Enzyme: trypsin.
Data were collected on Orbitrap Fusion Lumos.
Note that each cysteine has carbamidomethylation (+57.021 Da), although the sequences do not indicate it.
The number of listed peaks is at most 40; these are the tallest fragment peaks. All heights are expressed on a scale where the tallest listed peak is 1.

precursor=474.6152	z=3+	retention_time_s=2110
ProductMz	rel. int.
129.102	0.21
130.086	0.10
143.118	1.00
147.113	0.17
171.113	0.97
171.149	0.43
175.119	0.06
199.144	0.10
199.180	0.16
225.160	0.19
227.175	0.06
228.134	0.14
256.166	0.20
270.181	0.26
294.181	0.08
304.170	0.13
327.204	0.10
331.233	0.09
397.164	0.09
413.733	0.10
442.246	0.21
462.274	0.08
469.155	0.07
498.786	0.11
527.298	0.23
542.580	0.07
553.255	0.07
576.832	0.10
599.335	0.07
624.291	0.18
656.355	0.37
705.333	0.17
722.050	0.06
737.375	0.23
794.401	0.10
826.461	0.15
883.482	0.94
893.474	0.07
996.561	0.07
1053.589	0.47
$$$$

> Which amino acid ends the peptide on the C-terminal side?
K = lysine.

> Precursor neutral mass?
The neutral mass is 1420.824 Da, from (m/z − 1.00728) × 3.

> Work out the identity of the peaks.
129.10 = y1-H2O, 130.09 = y1-NH3, 143.12 = a2, 147.11 = y1, 171.11 = b2, 171.15 = int(VV-CO), 199.14 = int(VV), 228.13 = int(GLG), 256.17 = int(VVG), 270.18 = b3, 327.20 = int(AVVG), 331.23 = y3, 397.16 = int(GHMA), 413.73 = y8++, 442.25 = y9++, 462.27 = y4, 498.79 = y10++, 527.30 = y11++, 576.83 = y12++, 599.34 = y5, 656.36 = y6, 826.46 = y8, 883.48 = y9, 996.56 = y10, 1053.59 = y11

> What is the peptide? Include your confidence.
{"VAVVGLGGLGHMAIK": "very high, 99%"}

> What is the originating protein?
Alcohol dehydrogenase GroES domain protein (Fjoh_3293, A5FER6), residues 181 to 195.